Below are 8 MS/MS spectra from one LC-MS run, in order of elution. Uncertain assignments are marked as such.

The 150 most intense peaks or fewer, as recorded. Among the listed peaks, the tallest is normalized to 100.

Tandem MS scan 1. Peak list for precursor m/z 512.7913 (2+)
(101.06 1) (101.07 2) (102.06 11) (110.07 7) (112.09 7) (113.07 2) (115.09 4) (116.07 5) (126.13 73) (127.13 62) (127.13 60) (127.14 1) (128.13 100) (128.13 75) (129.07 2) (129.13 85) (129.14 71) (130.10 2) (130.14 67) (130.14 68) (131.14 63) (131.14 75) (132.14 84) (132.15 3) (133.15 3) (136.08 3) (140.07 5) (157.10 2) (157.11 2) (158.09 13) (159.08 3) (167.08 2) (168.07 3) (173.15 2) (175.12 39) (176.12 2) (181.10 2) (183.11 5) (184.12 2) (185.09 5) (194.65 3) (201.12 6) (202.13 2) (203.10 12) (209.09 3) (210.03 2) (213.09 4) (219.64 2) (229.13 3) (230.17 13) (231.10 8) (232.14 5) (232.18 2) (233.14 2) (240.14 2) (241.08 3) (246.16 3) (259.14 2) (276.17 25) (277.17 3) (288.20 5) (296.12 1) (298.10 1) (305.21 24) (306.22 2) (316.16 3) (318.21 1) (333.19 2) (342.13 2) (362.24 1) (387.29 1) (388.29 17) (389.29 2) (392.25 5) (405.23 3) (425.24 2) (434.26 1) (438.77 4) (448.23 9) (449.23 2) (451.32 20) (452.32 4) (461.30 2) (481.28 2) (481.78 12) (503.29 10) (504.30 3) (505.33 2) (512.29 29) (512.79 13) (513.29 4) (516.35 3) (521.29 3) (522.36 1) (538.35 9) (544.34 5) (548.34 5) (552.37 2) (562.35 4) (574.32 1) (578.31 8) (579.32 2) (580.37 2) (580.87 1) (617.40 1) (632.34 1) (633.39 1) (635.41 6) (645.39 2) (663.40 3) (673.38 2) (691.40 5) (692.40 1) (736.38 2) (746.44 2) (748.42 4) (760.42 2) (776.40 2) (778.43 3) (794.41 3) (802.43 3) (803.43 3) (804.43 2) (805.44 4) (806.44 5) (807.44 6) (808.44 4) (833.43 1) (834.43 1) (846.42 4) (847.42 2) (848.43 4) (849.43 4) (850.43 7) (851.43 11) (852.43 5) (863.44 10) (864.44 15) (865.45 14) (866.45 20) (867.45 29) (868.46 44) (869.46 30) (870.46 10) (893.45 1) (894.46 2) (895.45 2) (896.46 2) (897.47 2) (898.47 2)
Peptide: (tmtpro)-SEGISAR at M+1 [99%]
Modifications: a TMTpro tag on the N-terminus
Monoisotopic mass: 1022.5681 Da
What each peak is: imm(E) = 102.06; imm(R-NH3) = 112.09; tag reporter = 126.13; tag reporter = 127.13; tag reporter = 127.13; tag reporter = 127.14; tag reporter = 128.13; tag reporter = 128.13; tag reporter = 129.13; tag reporter = 129.14; tag reporter = 130.14; tag reporter = 130.14; tag reporter = 131.14; tag reporter = 131.14; tag reporter = 132.14; tag reporter = 132.15; tag reporter = 133.15; y1-H2O = 157.11; y1-NH3 = 158.09; y1 = 175.12; y1 isotope = 176.12; y2-NH3 = 229.13; y2 = 246.16; whole tag = 305.21; whole tag isotope = 306.22; y3-NH3 = 316.16; y3 = 333.19; b1 = 392.25; y5 = 503.29; y5 isotope = 504.30; precursor 2+ = 512.29; precursor 2+ isotope = 512.79; precursor 2+ 2nd isotope = 513.29; b2 = 521.29; b3 = 578.31; b3 isotope = 579.32; y6 = 632.34; a4 = 663.40; b4-H2O = 673.38; b4 = 691.40; b4 isotope = 692.40; b5-H2O = 760.42; b5 = 778.43

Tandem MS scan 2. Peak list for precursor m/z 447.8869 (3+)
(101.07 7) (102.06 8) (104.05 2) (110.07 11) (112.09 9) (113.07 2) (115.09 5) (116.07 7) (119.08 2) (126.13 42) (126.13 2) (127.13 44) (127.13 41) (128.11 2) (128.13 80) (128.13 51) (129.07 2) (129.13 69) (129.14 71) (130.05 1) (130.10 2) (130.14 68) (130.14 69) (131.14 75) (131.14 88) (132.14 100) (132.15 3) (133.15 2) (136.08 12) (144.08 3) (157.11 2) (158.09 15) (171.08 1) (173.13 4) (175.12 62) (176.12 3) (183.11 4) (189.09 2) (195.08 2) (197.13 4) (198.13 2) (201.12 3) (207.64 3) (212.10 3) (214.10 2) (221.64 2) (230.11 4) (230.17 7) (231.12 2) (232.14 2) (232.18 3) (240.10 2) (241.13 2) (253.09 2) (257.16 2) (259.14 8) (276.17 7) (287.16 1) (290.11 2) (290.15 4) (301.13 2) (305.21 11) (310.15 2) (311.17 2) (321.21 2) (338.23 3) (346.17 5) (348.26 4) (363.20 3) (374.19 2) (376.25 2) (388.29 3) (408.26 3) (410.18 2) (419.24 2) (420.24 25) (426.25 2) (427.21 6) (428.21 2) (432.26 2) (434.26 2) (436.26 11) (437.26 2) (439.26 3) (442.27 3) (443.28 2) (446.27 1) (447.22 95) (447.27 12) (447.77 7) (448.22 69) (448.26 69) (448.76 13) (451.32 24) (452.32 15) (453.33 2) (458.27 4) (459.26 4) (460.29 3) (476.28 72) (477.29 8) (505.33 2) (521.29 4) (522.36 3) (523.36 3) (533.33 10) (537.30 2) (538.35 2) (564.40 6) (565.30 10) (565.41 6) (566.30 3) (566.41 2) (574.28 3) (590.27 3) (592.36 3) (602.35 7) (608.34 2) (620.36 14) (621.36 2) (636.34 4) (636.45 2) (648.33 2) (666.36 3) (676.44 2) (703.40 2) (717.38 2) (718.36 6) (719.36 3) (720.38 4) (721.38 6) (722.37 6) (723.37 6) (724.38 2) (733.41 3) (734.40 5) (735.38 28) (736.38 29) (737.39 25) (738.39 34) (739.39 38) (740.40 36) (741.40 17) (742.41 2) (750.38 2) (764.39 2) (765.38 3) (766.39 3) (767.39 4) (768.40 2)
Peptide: (tmtpro)-MEANYHDR at M+2 [99%]
Modifications: a TMTpro tag on the N-terminus
Monoisotopic mass: 1338.6311 Da
What each peak is: imm(E) = 102.06; imm(M) = 104.05; imm(H) = 110.07; imm(R-NH3) = 112.09; tag reporter = 126.13; tag reporter = 126.13; tag reporter = 127.13; tag reporter = 127.13; tag reporter = 128.13; tag reporter = 128.13; tag reporter = 129.13; tag reporter = 129.14; tag reporter = 130.14; tag reporter = 130.14; tag reporter = 131.14; tag reporter = 131.14; tag reporter = 132.14; tag reporter = 132.15; tag reporter = 133.15; imm(Y) = 136.08; y1-H2O = 157.11; y1-NH3 = 158.09; y1 = 175.12; y1 isotope = 176.12; y2 = 290.15; whole tag = 305.21; a1 = 408.26; y3-NH3 = 410.18; y3 = 427.21; y3 isotope = 428.21; b1 = 436.26; b1 isotope = 437.26; precursor 3+ = 447.22; a2 = 537.30; b2 = 565.30; b2 isotope = 566.30; y4 = 590.27; a3 = 608.34; b3 = 636.34; b4 = 750.38

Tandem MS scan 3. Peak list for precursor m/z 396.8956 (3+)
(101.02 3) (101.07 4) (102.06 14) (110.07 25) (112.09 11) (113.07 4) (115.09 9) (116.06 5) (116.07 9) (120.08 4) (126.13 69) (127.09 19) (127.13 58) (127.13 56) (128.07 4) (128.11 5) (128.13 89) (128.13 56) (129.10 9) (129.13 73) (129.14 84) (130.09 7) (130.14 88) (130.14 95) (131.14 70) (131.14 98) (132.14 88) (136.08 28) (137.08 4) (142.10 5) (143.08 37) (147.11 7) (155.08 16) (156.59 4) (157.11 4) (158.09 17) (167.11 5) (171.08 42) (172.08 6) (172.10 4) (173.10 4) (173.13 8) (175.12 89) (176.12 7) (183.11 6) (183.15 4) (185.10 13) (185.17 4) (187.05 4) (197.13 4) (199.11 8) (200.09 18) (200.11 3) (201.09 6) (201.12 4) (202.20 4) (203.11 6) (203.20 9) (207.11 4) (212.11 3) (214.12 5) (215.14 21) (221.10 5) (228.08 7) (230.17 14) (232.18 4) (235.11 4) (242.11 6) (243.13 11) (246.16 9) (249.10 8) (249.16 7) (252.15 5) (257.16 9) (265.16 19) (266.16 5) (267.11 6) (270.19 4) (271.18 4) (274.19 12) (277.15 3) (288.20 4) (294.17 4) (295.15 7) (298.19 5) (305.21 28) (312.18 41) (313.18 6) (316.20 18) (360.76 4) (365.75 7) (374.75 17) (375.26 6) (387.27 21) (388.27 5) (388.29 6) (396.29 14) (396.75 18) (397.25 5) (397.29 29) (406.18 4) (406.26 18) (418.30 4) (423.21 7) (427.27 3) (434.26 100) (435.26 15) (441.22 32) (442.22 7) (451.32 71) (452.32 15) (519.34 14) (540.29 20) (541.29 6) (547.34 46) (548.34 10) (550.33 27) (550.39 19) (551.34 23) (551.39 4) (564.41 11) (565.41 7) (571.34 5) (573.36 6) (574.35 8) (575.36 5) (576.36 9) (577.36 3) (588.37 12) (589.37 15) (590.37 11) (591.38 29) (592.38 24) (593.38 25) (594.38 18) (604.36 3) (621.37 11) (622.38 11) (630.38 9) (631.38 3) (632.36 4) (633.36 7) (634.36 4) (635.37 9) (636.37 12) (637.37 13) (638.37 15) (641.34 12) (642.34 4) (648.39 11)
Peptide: (tmtpro)-ELTVEHR at M+1 [99%]
Modifications: a TMTpro tag on the N-terminus
Monoisotopic mass: 1186.6631 Da
What each peak is: imm(E) = 102.06; imm(H) = 110.07; imm(R-NH3) = 112.09; tag reporter = 126.13; tag reporter = 127.13; tag reporter = 127.13; tag reporter = 128.13; tag reporter = 128.13; tag reporter = 129.13; tag reporter = 129.14; tag reporter = 130.14; tag reporter = 130.14; tag reporter = 131.14; tag reporter = 131.14; tag reporter = 132.14; y2 2+ = 156.59; y1-H2O = 157.11; y1-NH3 = 158.09; y1 = 175.12; y1 isotope = 176.12; y3-H2O 2+ = 212.11; y6 3+ = 252.15; y2-H2O = 294.17; y2-NH3 = 295.15; whole tag = 305.21; y2 = 312.18; y2 isotope = 313.18; a1 = 406.26; y3-H2O = 423.21; b1 = 434.26; b1 isotope = 435.26; y3 = 441.22; y3 isotope = 442.22; a2 = 519.34; y4 = 540.29; y4 isotope = 541.29; b2 = 547.34; b2 isotope = 548.34; b3-H2O = 630.38; b3-H2O isotope = 631.38; y5 = 641.34; y5 isotope = 642.34; b3 = 648.39

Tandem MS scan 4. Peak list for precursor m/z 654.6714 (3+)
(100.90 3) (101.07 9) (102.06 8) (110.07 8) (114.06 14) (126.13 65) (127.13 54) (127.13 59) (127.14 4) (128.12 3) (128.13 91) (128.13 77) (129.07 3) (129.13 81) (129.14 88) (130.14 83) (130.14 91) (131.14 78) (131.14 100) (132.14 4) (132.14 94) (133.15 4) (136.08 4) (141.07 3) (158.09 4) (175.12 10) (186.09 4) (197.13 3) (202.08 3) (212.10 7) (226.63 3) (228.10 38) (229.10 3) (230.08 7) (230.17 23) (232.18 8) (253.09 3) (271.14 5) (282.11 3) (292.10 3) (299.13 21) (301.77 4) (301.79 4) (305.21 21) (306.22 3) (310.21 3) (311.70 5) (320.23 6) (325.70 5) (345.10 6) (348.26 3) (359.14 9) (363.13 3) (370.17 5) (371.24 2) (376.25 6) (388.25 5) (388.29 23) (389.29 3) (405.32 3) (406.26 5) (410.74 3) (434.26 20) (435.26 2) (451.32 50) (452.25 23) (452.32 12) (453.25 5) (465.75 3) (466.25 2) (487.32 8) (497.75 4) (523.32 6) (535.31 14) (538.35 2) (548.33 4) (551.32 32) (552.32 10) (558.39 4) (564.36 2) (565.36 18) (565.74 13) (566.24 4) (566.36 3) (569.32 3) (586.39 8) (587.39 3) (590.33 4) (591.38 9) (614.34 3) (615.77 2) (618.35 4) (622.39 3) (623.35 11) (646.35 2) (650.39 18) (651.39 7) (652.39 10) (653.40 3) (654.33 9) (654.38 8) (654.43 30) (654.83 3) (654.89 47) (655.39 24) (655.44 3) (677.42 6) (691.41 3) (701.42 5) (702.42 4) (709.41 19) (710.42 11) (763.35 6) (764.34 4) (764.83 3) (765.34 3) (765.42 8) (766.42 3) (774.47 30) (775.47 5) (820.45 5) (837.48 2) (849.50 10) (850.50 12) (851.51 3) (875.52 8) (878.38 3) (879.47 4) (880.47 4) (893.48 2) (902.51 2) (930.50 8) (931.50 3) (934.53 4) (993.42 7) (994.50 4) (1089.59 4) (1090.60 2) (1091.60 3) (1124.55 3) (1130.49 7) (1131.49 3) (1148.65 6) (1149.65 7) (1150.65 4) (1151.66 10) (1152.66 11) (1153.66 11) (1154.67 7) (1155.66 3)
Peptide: (tmtpro)-M(ox)VVDNDEQGSNK(tmtpro) at M+2 [99%]
Modifications: a TMTpro tag on the N-terminus, oxidation on M1 and a TMTpro tag on K12
Monoisotopic mass: 1958.9865 Da
What each peak is: imm(Q) = 101.07; imm(E) = 102.06; tag reporter = 126.13; tag reporter = 127.13; tag reporter = 127.13; tag reporter = 127.14; tag reporter = 128.12; tag reporter = 128.13; tag reporter = 128.13; tag reporter = 129.13; tag reporter = 129.14; tag reporter = 130.14; tag reporter = 130.14; tag reporter = 131.14; tag reporter = 131.14; tag reporter = 132.14; tag reporter = 132.14; tag reporter = 133.15; whole tag = 305.21; whole tag isotope = 306.22; internal DND = 345.10; y1 = 451.32; b1 = 452.25; y1 isotope = 452.32; b1 isotope = 453.25; b2-CH4SO = 487.32; a2 = 523.32; y2-NH3 = 548.33; b2 = 551.32; b2 isotope = 552.32; y2 = 565.36; y2 isotope = 566.36; b3-CH4SO = 586.39; b3-CH4SO isotope = 587.39; a3 = 622.39; b3 = 650.39; b3 isotope = 651.39; y3 = 652.39; y3 isotope = 653.40; y4-H2O = 691.41; b4-CH4SO = 701.42; b4-CH4SO isotope = 702.42; y4 = 709.41; y4 isotope = 710.42; b4 = 765.42; b4 isotope = 766.42; y5-NH3 = 820.45; y5 = 837.48; b5 = 879.47; b5 isotope = 880.47

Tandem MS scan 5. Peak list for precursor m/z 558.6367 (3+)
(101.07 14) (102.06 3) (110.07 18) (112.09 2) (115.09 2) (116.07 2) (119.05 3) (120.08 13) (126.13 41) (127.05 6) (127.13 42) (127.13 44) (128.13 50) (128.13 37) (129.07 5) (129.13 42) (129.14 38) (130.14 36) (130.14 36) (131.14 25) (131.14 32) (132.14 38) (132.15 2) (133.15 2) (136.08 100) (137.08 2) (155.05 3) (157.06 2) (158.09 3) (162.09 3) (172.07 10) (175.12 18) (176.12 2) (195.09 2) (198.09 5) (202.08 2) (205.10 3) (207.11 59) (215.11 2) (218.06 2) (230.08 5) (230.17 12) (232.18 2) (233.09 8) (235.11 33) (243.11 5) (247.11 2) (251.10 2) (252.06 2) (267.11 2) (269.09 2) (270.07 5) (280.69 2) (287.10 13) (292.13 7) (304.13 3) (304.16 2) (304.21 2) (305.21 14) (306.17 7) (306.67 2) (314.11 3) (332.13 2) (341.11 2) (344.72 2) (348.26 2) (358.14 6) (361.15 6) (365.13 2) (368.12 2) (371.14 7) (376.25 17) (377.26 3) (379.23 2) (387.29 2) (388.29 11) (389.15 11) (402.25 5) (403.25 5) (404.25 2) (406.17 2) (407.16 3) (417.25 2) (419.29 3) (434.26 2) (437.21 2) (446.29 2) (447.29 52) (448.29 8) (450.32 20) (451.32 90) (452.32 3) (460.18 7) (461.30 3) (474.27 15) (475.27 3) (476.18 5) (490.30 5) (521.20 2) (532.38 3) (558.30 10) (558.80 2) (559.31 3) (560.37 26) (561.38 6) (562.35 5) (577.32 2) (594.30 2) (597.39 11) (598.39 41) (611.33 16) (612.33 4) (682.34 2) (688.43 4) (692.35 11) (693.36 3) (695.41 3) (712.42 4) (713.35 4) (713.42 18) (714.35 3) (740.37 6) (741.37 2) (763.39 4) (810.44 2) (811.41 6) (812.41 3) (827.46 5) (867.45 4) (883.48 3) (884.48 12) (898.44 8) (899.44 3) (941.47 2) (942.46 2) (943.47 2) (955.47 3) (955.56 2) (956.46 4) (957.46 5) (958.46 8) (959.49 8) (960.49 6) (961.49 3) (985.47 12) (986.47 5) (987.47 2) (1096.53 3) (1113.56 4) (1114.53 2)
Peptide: (tmtpro)-AAIQSSAEHGIER at M+1 [99%]
Modifications: a TMTpro tag on the N-terminus
Monoisotopic mass: 1671.8865 Da
Protein's organism: Arabidopsis thaliana
What each peak is: imm(Q) = 101.07; imm(E) = 102.06; imm(H) = 110.07; imm(R-NH3) = 112.09; tag reporter = 126.13; tag reporter = 127.13; tag reporter = 127.13; tag reporter = 128.13; tag reporter = 128.13; tag reporter = 129.13; tag reporter = 129.14; tag reporter = 130.14; tag reporter = 130.14; tag reporter = 131.14; tag reporter = 131.14; tag reporter = 132.14; tag reporter = 132.15; tag reporter = 133.15; y1-NH3 = 158.09; y1 = 175.12; y1 isotope = 176.12; y2 = 304.16; whole tag = 305.21; y5 2+ = 306.17; y5 2+ isotope = 306.67; a1 = 348.26; b1 = 376.25; b1 isotope = 377.26; y3 = 417.25; a2 = 419.29; internal EHGI = 437.21; b2 = 447.29; b2 isotope = 448.29; y4 = 474.27; y4 isotope = 475.27; a3 = 532.38; precursor 3+ = 558.30; b3 = 560.37; b3 isotope = 561.38; y5-NH3 = 594.30; y5 = 611.33; y5 isotope = 612.33; b4 = 688.43; y6 = 740.37; y6 isotope = 741.37; y7 = 811.41; y7 isotope = 812.41; y8 = 898.44; y8 isotope = 899.44; y9 = 985.47; y9 isotope = 986.47; y9 2nd isotope = 987.47

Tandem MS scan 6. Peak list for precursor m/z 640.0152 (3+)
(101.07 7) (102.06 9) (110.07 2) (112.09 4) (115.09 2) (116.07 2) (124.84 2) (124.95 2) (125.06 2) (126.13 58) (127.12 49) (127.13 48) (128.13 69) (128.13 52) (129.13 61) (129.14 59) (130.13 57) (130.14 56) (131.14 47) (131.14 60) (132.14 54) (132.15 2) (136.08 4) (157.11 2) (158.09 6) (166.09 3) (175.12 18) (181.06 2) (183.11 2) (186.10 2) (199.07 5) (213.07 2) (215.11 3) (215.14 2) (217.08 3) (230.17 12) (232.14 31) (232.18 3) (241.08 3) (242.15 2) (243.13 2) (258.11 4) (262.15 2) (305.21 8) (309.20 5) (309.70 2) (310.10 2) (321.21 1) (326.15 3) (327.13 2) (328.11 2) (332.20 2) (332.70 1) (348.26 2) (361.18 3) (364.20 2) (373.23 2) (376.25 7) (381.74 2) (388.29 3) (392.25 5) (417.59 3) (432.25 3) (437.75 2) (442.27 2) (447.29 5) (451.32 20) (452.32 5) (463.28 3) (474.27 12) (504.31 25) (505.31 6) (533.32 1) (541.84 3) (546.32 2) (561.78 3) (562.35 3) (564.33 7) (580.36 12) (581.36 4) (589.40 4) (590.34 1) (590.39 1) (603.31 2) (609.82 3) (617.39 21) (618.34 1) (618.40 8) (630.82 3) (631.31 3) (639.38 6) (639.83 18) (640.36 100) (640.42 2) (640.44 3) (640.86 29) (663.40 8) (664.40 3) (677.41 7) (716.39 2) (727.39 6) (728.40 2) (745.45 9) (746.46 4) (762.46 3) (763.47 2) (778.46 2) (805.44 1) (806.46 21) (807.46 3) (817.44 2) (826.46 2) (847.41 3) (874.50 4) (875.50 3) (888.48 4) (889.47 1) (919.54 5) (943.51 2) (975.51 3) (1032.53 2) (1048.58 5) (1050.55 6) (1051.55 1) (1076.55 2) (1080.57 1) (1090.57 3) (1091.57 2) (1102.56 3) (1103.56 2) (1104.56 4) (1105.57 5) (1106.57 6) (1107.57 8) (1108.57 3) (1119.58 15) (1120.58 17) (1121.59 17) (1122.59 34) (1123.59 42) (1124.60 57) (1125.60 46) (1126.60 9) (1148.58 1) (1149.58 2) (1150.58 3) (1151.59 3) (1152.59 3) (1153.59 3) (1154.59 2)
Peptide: (tmtpro)-AAGLQESEVM(ox)EK(tmtpro) at M+2 [99%]
Modifications: a TMTpro tag on the N-terminus, oxidation on M10 and a TMTpro tag on K12
Monoisotopic mass: 1915.0218 Da
What each peak is: imm(Q) = 101.07; imm(E) = 102.06; tag reporter = 126.13; tag reporter = 127.12; tag reporter = 127.13; tag reporter = 128.13; tag reporter = 128.13; tag reporter = 129.13; tag reporter = 129.14; tag reporter = 130.13; tag reporter = 130.14; tag reporter = 131.14; tag reporter = 131.14; tag reporter = 132.14; tag reporter = 132.15; whole tag = 305.21; y3-CH4SO 2+ = 332.20; y3-CH4SO 2+ isotope = 332.70; a1 = 348.26; y3 2+ = 364.20; b1 = 376.25; b2 = 447.29; y1 = 451.32; y1 isotope = 452.32; b3 = 504.31; b3 isotope = 505.31; y2-H2O = 562.35; y2 = 580.36; y2 isotope = 581.36; a4 = 589.40; b4 = 617.39; b4 isotope = 618.40; y3-CH4SO = 663.40; y3-CH4SO isotope = 664.40; y3 = 727.39; y3 isotope = 728.40; b5 = 745.45; b5 isotope = 746.46; y4 = 826.46; b6 = 874.50; b6 isotope = 875.50; b7-H2O = 943.51; b8 = 1090.57; b8 isotope = 1091.57; y7-CH4SO = 1107.57; y7-CH4SO isotope = 1108.57

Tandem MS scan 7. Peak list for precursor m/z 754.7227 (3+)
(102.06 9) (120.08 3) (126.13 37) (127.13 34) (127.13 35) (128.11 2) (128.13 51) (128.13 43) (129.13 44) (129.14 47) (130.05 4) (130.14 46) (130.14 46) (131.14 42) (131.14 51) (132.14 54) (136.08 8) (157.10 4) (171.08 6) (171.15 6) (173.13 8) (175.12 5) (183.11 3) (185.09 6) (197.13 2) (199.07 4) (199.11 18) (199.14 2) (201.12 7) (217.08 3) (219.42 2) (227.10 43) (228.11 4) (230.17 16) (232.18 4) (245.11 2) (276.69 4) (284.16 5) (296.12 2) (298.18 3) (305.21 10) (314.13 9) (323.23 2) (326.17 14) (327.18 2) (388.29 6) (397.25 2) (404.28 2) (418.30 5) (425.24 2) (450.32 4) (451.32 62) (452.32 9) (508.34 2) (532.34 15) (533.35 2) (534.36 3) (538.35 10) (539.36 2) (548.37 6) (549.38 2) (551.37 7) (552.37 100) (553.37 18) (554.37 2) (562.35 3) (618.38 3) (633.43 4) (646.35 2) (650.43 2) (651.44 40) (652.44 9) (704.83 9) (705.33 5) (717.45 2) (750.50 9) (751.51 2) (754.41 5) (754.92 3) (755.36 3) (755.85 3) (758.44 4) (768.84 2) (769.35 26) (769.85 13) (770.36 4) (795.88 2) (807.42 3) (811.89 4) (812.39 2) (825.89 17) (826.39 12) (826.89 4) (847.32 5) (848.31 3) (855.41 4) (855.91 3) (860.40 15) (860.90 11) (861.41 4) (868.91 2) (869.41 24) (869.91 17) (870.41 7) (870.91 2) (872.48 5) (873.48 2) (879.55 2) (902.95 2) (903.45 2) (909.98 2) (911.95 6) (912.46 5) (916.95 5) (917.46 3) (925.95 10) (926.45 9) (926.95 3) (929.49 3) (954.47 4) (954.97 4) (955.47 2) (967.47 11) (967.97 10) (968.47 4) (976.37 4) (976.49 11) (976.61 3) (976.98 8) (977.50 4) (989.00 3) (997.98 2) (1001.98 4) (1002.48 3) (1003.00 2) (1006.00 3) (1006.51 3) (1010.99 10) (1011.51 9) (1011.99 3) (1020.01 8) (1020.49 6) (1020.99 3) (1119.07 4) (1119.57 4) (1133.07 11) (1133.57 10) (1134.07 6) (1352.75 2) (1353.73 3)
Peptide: (tmtpro)-LNPENYEN(deam)DSELSK(tmtpro) at M+1 [60%] or (tmtpro)-LNPENYENDSELSK(tmtpro) at M+2 [25%]
Deamidation and a 13C precursor both add about 1 Da.
What each peak is for the first candidate: imm(E) = 102.06; tag reporter = 126.13; tag reporter = 127.13; tag reporter = 127.13; tag reporter = 128.13; tag reporter = 128.13; tag reporter = 129.13; tag reporter = 129.14; tag reporter = 130.14; tag reporter = 130.14; tag reporter = 131.14; tag reporter = 131.14; tag reporter = 132.14; imm(Y) = 136.08; whole tag = 305.21; b1 = 418.30; y1 = 451.32; y1 isotope = 452.32; b2 = 532.34; b2 isotope = 533.35; y2 = 538.35; y2 isotope = 539.36; y3-H2O = 633.43; y3 = 651.44; y3 isotope = 652.44; b4 = 758.44; b5 = 872.48; b5 isotope = 873.48

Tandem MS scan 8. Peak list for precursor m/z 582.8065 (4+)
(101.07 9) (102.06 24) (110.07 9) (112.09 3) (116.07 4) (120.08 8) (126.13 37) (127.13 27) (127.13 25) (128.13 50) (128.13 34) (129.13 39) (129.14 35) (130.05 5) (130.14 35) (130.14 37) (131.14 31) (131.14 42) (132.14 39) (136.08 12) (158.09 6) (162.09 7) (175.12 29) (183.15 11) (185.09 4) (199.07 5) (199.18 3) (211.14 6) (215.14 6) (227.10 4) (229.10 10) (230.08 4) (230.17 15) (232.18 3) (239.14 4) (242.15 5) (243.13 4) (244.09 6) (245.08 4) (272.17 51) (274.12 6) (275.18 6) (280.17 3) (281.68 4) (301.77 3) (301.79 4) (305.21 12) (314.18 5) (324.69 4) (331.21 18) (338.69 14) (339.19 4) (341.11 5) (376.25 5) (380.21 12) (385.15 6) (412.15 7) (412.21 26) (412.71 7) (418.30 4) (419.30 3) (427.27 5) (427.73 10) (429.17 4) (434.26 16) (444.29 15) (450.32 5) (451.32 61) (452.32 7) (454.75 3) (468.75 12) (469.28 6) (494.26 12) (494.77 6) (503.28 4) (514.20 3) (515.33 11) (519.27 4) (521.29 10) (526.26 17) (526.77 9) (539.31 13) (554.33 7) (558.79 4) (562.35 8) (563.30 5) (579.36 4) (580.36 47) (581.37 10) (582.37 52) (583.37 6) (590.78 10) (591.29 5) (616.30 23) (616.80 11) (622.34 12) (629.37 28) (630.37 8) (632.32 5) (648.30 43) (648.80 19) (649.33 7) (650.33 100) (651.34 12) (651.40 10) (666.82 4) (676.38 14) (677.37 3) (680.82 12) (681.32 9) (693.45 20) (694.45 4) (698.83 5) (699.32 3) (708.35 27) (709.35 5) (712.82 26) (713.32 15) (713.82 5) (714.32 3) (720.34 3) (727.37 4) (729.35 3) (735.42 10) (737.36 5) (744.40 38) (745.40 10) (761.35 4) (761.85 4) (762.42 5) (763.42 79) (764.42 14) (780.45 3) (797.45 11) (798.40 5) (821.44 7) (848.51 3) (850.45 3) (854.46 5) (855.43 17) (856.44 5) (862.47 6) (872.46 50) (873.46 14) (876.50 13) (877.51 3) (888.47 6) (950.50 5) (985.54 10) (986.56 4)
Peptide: (tmtpro)-AYHM(ox)IDEDEPLLEK(tmtpro) at M+1 [99%]
Modifications: a TMTpro tag on the N-terminus, oxidation on M4 and a TMTpro tag on K14
Monoisotopic mass: 2326.2012 Da
What each peak is: imm(E) = 102.06; imm(H) = 110.07; tag reporter = 126.13; tag reporter = 127.13; tag reporter = 127.13; tag reporter = 128.13; tag reporter = 128.13; tag reporter = 129.13; tag reporter = 129.14; tag reporter = 130.14; tag reporter = 130.14; tag reporter = 131.14; tag reporter = 131.14; tag reporter = 132.14; imm(Y) = 136.08; y2-H2O 2+ = 281.68; whole tag = 305.21; b3 2+ = 338.69; b3 2+ isotope = 339.19; b1 = 376.25; b4 2+ = 412.21; b4 2+ isotope = 412.71; y1 = 451.32; y1 isotope = 452.32; b5 2+ = 468.75; b6 2+ = 526.26; b6 2+ isotope = 526.77; b2 = 539.31; y2-H2O = 562.35; y2 = 580.36; y2 isotope = 581.37; b7 2+ = 590.78; b7 2+ isotope = 591.29; b8 2+ = 648.30; b8 2+ isotope = 648.80; b3 = 676.38; b3 isotope = 677.37; y3 = 693.45; y3 isotope = 694.45; b9 2+ = 712.82; b9 2+ isotope = 713.32; b9 2+ 2nd isotope = 713.82; b9 2+ 3rd isotope = 714.32; y10-NH3 2+ = 744.40; b10 2+ = 761.35; b10 2+ isotope = 761.85

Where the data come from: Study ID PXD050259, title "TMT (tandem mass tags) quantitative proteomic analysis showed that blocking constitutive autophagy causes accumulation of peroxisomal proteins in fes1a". Sampled organism(s): Arabidopsis thaliana. Sample conditions: material: seedlings; medium: MS solid medium. The digest was prepared with trypsin. Instrument used: Q Exactive HF. Fragmentation used: HCD.